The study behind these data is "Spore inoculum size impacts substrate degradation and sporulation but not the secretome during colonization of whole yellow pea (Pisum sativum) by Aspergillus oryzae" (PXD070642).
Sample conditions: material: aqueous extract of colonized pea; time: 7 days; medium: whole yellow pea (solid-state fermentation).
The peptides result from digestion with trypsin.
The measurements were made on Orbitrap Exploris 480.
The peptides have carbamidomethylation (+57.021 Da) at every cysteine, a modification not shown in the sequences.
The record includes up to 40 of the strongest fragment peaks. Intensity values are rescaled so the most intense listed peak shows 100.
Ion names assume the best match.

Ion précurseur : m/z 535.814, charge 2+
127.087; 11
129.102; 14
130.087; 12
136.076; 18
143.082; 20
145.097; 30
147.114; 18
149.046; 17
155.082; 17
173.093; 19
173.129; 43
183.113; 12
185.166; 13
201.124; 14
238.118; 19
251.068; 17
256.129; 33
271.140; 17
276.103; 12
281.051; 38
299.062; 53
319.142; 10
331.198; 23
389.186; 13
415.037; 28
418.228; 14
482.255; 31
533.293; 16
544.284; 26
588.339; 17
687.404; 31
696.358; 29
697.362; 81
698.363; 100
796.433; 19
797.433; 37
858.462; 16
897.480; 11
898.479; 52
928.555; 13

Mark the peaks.
147.114: y1, 331.198: y3, 418.228: y4, 588.339: y6, 687.404: y7, 928.555: y10, 143.082: b2, 271.140: b4, 129.102: y1-H2O, 130.087: y1-NH3

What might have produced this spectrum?
AAAGIVVASPSK (0.99)

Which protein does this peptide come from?
glucan 1,4-alpha-glucosidase (AO090003000321, Q2ULP9, Aspergillus oryzae), residues 59 to 70.